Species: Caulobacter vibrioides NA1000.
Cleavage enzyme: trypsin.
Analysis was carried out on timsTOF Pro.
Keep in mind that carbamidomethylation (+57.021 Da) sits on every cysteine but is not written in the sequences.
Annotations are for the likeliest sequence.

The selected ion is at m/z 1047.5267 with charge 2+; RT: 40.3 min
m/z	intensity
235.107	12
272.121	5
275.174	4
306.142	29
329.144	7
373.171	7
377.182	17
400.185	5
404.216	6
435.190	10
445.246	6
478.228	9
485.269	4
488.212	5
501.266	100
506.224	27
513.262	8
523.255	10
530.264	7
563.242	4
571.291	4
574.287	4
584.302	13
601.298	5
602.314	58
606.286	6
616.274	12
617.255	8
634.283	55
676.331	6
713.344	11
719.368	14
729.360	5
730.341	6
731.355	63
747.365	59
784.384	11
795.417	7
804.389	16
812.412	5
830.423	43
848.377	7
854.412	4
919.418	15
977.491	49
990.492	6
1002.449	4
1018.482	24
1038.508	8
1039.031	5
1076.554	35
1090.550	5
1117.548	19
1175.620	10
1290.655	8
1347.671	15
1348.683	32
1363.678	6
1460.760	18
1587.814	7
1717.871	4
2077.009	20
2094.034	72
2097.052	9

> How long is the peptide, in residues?
A total of 20 residues.

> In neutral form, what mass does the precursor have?
M = (m/z − 1.00728) × 2 = 2093.039 Da.

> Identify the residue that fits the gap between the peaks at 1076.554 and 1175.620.
For a gap of 99.066, the match is valine (V), with residue mass 99.068.

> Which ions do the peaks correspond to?
275.174	y3
404.216	y4
501.266	y5
602.314	y6
731.355	y7
830.423	y8
977.491	y9
1076.554	y10
1175.620	y11
1290.655	y12
1347.671	y13
1460.760	y14
1717.871	y16
235.107	b2
306.142	b3
377.182	b4
506.224	b5
634.283	b6
747.365	b7
804.389	b8
919.418	b9
1018.482	b10
1117.548	b11
1363.678	b13
584.302	y6-H2O
713.344	y7-H2O
812.412	y8-H2O
530.264	y10-NH3²⁺
488.212	b5-H2O
616.274	b6-H2O
617.255	b6-NH3
729.360	b7-H2O
730.341	b7-NH3
478.228	a5
606.286	a6
719.368	a7
990.492	a10
1038.508	precursor-H2O²⁺
2094.034	precursor
272.121	AAE internal
329.144	AEQ internal

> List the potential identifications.
* AYAAEQLGDVVFVETPEAGK 0.99

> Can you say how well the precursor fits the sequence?
The m/z should be 1047.5231 in theory, so the error is +3.4 ppm.

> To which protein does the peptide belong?
Glycine cleavage system H protein (gcvH, B8H4V5), residues 23 to 42.